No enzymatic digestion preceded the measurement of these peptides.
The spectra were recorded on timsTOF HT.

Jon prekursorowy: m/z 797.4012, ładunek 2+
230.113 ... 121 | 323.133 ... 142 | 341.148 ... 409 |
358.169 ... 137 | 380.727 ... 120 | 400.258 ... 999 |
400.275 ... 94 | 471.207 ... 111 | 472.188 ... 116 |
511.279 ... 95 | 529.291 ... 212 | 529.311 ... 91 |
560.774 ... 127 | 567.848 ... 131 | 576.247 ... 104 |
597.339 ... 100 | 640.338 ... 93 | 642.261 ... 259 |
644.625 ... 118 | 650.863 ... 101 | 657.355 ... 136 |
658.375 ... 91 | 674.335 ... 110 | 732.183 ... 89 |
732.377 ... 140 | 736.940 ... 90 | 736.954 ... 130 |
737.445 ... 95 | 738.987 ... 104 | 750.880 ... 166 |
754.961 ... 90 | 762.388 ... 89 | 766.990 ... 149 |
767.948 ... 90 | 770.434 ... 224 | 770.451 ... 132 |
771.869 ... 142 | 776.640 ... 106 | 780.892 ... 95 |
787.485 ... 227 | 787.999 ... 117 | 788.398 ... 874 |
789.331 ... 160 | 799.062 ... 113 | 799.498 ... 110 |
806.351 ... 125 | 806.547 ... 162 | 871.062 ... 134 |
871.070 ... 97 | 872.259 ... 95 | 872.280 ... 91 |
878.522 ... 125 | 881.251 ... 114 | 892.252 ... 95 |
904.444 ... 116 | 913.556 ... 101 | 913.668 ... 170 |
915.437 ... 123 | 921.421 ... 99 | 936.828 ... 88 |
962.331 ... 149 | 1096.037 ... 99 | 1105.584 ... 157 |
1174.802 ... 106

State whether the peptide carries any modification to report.
No reportable modification.

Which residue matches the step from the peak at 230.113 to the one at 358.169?
The gap amounts to 128.056; the matching residue is glutamine (Q) at residue mass 128.059.

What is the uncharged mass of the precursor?
A neutral mass of 1592.788 Da follows from (m/z − 1.00728) × 2.

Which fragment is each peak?
y4 at 400.258 | y5 +E at 529.291 | y6 +Q at 657.355 | y7 +I at 770.434 | y10 +STF at 1105.584 | b2 +QT at 230.113 | b3 +Q at 358.169 | b5 +MS at 576.247 | y5-H2O at 511.279 | y6-NH3 at 640.338 | y12-NH3^2+ at 674.335 | b3-NH3 at 341.148 | b4-H2O at 471.207 | b4-NH3 at 472.188 | b7-H2O at 806.351 | b13-H2O^2+ at 750.880 | precursor-H2O^2+ at 788.398

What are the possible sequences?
{"QTQMSTFIQEPKVG": "99%"}

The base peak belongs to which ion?
The peak at m/z 400.258 comes from y4, that is, the last 4 residues (PKVG), charge 1+.

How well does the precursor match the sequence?
The error is +0.6 ppm, given a calculated m/z of 797.4007.

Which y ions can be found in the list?
y4, y5, y6, y7 and y10.